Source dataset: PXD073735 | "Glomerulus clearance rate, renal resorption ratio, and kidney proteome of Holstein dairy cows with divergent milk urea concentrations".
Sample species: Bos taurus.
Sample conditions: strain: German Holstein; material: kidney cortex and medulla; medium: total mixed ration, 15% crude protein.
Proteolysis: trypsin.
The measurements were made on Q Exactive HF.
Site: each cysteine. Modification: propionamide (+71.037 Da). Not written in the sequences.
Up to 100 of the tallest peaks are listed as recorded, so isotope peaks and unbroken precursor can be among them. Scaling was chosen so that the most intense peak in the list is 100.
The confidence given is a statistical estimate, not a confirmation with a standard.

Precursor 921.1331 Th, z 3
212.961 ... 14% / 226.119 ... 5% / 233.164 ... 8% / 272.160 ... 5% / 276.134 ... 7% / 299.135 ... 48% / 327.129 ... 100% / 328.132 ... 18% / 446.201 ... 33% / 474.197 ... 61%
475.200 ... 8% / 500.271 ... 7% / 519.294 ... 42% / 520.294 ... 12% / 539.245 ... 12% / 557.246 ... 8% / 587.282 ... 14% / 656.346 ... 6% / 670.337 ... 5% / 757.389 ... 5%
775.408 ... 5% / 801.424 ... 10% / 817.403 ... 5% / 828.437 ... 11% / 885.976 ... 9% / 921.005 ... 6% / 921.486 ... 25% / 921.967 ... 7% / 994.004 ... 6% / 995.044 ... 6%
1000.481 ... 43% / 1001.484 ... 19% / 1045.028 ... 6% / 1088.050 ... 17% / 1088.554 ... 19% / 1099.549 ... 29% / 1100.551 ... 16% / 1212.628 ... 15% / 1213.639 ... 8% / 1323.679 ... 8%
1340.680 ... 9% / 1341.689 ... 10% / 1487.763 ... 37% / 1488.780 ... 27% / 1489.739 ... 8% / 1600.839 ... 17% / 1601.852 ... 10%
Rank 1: (pyro)-QSGAFLSTSEGLIFQLVGDATHPQFK (confidence 0.99)
Elemental formula: C126H189N31O39
Theoretical neutral mass: 2760.3759 Da
Cleavages seen: 15 of 25
Protein: Isochorismatase domain-containing protein 2 (ISOC2, Q32KX0)
Residues: 152-177
Species: Bos taurus
Order not shown by the fragments: Q1-A4, S7-T8, S9-E10, G11-L12, G18-D19, P23-K26
Labelled peaks: int. PQ = 226.12, int. FQ = 276.13, a4 = 299.14, b4 = 327.13, b4 13C = 328.13, a5 = 446.20, b5 = 474.20, b5 13C = 475.20, y4 = 519.29, y4 13C = 520.29, b6 = 587.28, y5 = 656.35, y6 = 757.39, y7 = 828.44, y16++ = 885.98, y18++ = 994.00, y9 = 1000.48, y9 13C = 1001.48, y20++ = 1088.05, y20++ 13C = 1088.55, y10 = 1099.55, y10 13C = 1100.55, y11 = 1212.63, y11 13C = 1213.64, y12-NH3 = 1323.68, y12 = 1340.68, y12 13C = 1341.69, y13 = 1487.76, y14 = 1600.84, y14 13C = 1601.85